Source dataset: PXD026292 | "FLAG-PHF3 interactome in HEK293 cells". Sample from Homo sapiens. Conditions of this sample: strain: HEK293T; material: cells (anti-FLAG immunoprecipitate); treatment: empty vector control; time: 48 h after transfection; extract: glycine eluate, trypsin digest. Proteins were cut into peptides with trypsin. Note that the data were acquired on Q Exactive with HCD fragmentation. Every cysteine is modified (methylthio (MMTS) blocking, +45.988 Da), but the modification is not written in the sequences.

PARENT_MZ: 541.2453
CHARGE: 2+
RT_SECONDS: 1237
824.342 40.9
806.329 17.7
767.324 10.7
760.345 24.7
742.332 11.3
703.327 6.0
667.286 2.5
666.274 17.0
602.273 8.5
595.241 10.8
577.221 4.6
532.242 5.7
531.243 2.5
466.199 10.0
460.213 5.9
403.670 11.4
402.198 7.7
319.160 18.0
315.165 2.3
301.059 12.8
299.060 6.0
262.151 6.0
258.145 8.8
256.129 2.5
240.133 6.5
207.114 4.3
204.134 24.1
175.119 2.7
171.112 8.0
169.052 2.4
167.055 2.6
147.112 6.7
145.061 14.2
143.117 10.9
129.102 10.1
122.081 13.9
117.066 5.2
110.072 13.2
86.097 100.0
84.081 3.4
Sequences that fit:
  SGLGTAEM(+15.99)N(+0.98)GK (confidence 99%)
Chemical formula: C42H72N12O19S | Calculated mass: 1080.4757 Da | Precursor error: +0.3 ppm | Matched intensity: 83% | Protein: Influenza virus NS1A-binding protein (IVNS1ABP, Q9Y6Y0) | Residues: 359-369 | Order not fixed by the main ion series: S1-G2
Fragment ions: Imm-K-NH3 = 84.08; Imm-L/I = 86.10; a2 = 117.07; y1-H2O = 129.10; internal GL-CO = 143.12; b2 = 145.06; y1 = 147.11; internal GL = 171.11; y2 = 204.13; b3-H2O = 240.13; b3 = 258.15; b4 = 315.17; y3 = 319.16; y4-CH4SO = 402.20; y8-H2O²⁺ = 403.67; y9-H2O²⁺ = 460.21; y4 = 466.20; y5-CH4SO = 531.24; p-H2O²⁺ = 532.24; y5-H2O = 577.22; y5 = 595.24; y6-CH4SO = 602.27; y6 = 666.27; y7-CH4SO = 703.33; y8-CH4SO = 760.35; y7 = 767.32; y8-H2O = 806.33; y8 = 824.34